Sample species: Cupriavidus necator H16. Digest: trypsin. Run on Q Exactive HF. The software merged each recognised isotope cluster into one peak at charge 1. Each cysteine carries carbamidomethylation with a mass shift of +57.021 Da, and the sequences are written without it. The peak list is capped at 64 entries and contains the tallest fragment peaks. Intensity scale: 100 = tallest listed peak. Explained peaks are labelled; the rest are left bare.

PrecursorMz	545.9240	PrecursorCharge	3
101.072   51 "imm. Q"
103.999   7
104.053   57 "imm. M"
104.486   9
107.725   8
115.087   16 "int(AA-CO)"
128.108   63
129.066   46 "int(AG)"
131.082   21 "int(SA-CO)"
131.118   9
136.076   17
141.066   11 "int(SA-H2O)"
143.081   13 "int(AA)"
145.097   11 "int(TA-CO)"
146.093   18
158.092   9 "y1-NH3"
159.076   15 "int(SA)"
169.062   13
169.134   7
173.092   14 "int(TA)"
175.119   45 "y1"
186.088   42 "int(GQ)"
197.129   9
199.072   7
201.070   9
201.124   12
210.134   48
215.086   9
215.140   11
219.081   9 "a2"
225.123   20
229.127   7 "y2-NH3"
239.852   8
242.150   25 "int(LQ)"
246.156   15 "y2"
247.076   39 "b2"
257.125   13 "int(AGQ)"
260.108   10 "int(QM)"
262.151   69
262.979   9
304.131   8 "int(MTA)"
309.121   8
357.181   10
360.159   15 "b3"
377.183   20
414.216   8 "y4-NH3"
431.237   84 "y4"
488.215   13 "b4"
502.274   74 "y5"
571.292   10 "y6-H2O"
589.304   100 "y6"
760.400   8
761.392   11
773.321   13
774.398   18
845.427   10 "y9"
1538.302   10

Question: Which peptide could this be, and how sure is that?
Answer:
- MDLQMTAAGQSAGQAR [near certain]